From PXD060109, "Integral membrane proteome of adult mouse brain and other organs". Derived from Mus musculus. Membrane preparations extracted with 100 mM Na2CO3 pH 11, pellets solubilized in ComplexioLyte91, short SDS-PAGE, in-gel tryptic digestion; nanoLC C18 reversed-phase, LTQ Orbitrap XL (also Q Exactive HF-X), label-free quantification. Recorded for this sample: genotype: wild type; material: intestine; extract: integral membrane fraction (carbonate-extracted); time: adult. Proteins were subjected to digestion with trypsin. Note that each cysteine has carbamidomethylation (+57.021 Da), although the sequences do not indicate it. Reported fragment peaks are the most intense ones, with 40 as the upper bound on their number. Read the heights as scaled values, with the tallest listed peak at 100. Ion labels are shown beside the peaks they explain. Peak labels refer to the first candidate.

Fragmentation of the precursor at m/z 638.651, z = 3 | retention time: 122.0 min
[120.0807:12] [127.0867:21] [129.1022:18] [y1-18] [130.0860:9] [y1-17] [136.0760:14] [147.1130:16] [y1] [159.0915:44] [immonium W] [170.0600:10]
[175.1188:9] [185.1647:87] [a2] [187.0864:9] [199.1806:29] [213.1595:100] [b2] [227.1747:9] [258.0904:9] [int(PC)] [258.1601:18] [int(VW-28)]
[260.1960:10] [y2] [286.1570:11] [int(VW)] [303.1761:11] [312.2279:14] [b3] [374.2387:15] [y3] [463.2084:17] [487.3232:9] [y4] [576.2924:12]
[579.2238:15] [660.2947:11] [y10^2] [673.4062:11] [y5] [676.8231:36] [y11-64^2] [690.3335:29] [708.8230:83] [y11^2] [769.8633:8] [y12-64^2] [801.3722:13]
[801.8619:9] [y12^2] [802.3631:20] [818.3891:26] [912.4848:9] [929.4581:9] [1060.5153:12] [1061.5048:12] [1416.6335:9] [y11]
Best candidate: VLVWPCDM(ox)SHWLNLK - 0.99
Share of listed intensity explained: 64%
Source protein: UDP-glucuronosyltransferase 2A3 (Ugt2a3, Q8BWQ1)
Taxon: Mus musculus
Precursor neutral mass: 1912.931 Da
Residues whose order the peaks leave open: V1-L2, C6-H10
Likely interfering peptide: TPAILEASAGAIQNLCAGR/3 at m/z 638.34, with 175.12 -> y1 | 303.18 -> y3 | 463.21 -> y4 | 576.29 -> y5 | 690.33 -> y6 | 818.39 -> y7